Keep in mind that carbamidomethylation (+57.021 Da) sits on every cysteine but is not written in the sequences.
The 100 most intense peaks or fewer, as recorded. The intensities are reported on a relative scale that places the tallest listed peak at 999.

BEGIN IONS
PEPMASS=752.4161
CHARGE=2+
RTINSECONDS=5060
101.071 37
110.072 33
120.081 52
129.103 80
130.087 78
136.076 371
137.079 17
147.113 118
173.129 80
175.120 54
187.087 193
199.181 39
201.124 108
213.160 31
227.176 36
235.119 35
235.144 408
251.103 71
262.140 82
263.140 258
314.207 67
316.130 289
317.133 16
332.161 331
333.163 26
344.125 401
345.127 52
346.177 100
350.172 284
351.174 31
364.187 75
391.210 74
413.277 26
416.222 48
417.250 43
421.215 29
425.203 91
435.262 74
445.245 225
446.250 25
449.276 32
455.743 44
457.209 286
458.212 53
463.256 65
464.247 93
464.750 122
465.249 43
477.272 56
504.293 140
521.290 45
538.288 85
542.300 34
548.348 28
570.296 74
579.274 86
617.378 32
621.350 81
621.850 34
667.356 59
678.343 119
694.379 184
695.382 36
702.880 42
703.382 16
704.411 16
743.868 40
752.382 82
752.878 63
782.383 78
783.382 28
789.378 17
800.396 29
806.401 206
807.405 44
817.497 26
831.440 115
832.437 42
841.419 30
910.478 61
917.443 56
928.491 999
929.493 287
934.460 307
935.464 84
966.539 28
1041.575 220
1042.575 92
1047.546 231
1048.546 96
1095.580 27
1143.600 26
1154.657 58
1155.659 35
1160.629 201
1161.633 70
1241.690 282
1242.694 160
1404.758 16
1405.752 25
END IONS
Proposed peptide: VYSILPHGVIYDK
Confidence in the match: firm, 99%
Modifications: none
Precursor mass error: +2.9 ppm
Share of listed intensity explained: 64%
Source protein: Ferroxidase HEPHL1 (HEPHL1, Q6MZM0)
Precursor neutral mass: 1502.818 Da
Residues the ladder does not order: G8-V9
Explained peaks:
imm. H: 110.072
y1-18: 129.103
y1-17: 130.087
imm. Y: 136.076
imm. Y iso1: 137.079
y1: 147.113
int. SI-28: 173.129
int. IL-28: 199.181
int. SI: 201.124
int. VI: 213.160
int. IL: 227.176
int. PH: 235.119
a2: 235.144
int. YS: 251.103
y2: 262.140
b2: 263.140
int. SIL: 314.207
b3-18: 332.161
b3-18 iso1: 333.163
int. YSI-18: 346.177
b3: 350.172
b3 iso1: 351.174
int. YSI: 364.187
int. PHGV: 391.210
y7(2+): 416.222
y3: 425.203
a4: 435.262
b4-18: 445.245
b4-18 iso1: 446.250
y8-18(2+): 455.743
b4: 463.256
y8(2+): 464.750
y8(2+) iso1: 465.249
int. YSIL: 477.272
int. PHGVI: 504.293
y9(2+): 521.290
y4: 538.288
y11(2+): 621.350
y11(2+) iso1: 621.850
int. PHGVIY: 667.356
y6: 694.379
y6 iso1: 695.382
y12(2+): 702.880
y12(2+) iso1: 703.382
y7: 831.440
y7 iso1: 832.437
y8-18: 910.478
y8: 928.491
y8 iso1: 929.493
b9: 966.539
y9: 1041.575
y9 iso1: 1042.575
y10: 1154.657
y10 iso1: 1155.659
y11: 1241.690
y11 iso1: 1242.694
y12: 1404.758
y12 iso1: 1405.752

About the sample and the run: The sample originates from Homo sapiens. Proteins were proteolysed with trypsin. Fragmentation was done with HCD.